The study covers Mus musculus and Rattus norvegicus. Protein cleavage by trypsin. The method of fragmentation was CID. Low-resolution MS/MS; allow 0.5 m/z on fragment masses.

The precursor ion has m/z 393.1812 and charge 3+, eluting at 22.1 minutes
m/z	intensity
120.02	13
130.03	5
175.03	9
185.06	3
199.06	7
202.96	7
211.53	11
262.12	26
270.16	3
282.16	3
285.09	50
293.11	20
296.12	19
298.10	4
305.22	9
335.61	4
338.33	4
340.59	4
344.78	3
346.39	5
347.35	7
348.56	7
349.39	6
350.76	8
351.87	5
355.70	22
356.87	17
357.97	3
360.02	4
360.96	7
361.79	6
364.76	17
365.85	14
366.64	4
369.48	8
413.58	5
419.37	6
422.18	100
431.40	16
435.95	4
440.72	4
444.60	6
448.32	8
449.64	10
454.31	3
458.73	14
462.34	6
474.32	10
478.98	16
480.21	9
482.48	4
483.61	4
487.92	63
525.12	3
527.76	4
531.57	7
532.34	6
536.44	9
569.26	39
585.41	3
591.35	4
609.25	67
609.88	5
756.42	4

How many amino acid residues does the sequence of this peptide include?
9 residues in total.

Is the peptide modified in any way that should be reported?
Yes, specifically carbamidomethylation on C7.

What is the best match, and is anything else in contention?
KTYSEFC[Carbamidomethyl]SR (almost certain)

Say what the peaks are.
immonium F (120.02); y1 (175.03); y3^2 (211.53); y2 (262.12); y4^2 (285.09); b5-H2O^2 (296.12); b5^2 (305.22); y3 (422.18); b7-H2O^2 (449.64); b7^2 (458.73); y4 (569.26); b5 (609.25); b6 (756.42)